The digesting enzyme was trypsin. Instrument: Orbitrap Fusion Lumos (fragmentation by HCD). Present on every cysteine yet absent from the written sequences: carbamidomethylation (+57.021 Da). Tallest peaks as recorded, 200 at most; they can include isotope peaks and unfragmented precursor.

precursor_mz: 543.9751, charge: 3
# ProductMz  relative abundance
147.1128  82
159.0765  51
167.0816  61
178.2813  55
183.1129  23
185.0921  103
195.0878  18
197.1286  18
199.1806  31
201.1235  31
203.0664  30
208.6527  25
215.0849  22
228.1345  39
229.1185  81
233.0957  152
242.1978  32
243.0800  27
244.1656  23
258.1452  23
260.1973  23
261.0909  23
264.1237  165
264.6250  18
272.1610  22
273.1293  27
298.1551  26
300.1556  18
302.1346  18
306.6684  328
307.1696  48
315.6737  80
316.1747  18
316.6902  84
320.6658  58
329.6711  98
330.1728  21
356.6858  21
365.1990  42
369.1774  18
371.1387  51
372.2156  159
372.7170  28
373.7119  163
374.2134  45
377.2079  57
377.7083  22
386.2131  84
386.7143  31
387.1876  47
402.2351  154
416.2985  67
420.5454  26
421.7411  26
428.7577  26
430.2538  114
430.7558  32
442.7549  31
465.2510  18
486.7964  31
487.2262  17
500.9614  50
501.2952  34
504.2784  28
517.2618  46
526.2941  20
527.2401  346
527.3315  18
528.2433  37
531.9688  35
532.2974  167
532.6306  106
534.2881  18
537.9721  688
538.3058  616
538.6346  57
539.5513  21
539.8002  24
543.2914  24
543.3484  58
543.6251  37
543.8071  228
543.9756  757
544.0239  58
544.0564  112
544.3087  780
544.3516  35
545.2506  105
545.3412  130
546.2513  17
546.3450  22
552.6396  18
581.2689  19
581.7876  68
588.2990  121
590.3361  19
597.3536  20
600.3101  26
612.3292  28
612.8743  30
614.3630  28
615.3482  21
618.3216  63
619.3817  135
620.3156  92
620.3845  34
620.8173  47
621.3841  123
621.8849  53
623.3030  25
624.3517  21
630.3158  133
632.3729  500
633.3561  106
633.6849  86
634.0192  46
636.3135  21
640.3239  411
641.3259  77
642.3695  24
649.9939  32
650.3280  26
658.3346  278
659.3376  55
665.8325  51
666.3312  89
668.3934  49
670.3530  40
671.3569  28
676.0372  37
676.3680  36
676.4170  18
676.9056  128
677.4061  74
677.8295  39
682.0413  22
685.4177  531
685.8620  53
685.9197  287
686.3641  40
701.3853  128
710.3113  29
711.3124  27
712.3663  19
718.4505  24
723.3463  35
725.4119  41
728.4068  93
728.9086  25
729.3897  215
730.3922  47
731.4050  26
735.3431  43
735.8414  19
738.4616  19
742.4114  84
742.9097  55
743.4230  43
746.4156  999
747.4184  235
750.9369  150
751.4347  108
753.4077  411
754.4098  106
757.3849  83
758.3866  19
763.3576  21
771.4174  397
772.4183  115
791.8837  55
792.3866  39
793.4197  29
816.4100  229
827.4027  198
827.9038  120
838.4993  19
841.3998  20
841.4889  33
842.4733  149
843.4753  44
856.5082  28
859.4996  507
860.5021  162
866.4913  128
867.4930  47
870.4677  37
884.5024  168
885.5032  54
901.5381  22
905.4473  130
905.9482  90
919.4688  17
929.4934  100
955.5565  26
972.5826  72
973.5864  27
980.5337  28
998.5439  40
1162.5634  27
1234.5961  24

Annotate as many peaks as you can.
[(147.11, "y1 +K"), (260.20, "y2 +L"), (416.30, "y3 +R"), (208.65, "y3(2+)"), (632.37, "y5 +SE"), (316.69, "y5(2+)"), (746.42, "y6 +N"), (373.71, "y6(2+)"), (859.50, "y7 +L"), (430.25, "y7(2+)"), (972.58, "y8 +L"), (486.80, "y8(2+)"), (621.38, "y10(2+) +RI"), (685.42, "y11(2+) +Q"), (750.94, "y12(2+) +M"), (500.96, "y12(3+)"), (261.09, "b2 +EM"), (273.13, "b4(2+) +QR"), (658.33, "b5 +I"), (329.67, "b5(2+)"), (771.42, "b6 +L"), (386.21, "b6(2+)"), (884.50, "b7 +L"), (442.75, "b7(2+)"), (998.54, "b8 +N"), (685.86, "b11(2+) +SER"), (742.41, "b12(2+) +L"), (527.33, "y4-H2O"), (614.36, "y5-H2O"), (615.35, "y5-NH3"), (728.41, "y6-H2O"), (729.39, "y6-NH3"), (365.20, "y6-NH3(2+)"), (841.49, "y7-H2O"), (842.47, "y7-NH3"), (421.74, "y7-NH3(2+)"), (955.56, "y8-NH3"), (612.87, "y10-NH3(2+)"), (676.42, "y11-H2O(2+)"), (676.91, "y11-NH3(2+)"), (243.08, "b2-H2O"), (371.14, "b3-H2O"), (527.24, "b4-H2O"), (264.12, "b4-H2O(2+)"), (640.32, "b5-H2O"), (320.67, "b5-H2O(2+)"), (753.41, "b6-H2O"), (377.21, "b6-H2O(2+)"), (866.49, "b7-H2O"), (980.53, "b8-H2O"), (534.29, "b9-H2O(2+)"), (233.10, "a2"), (743.42, "a6"), (856.51, "a7"), (537.97, "precursor-H2O(3+)"), (543.98, "precursor(3+)"), (228.13, "int LN"), (487.23, "int NSER"), (264.63, "b4-H2O(2+) isotope"), (330.17, "b5(2+) isotope"), (374.21, "y6(2+) isotope"), (377.71, "b6-H2O(2+) isotope"), (386.71, "b6(2+) isotope"), (430.76, "y7(2+) isotope"), (501.30, "y12(3+) isotope"), (528.24, "b4-H2O isotope"), (538.31, "precursor-H2O(3+) isotope"), (544.31, "precursor(3+) isotope"), (621.88, "y10(2+) isotope"), (641.33, "b5-H2O isotope"), (659.34, "b5 isotope"), (677.41, "y11-NH3(2+) isotope"), (685.92, "y11(2+) isotope"), (686.36, "b11(2+) isotope"), (730.39, "y6-NH3 isotope"), (742.91, "b12(2+) isotope"), (747.42, "y6 isotope"), (751.43, "y12(2+) isotope"), (754.41, "b6-H2O isotope"), (772.42, "b6 isotope"), (843.48, "y7-NH3 isotope"), (860.50, "y7 isotope"), (867.49, "b7-H2O isotope"), (885.50, "b7 isotope"), (973.59, "y8 isotope")]

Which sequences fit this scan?
EMQRILLNSERLK (confidence 0.99)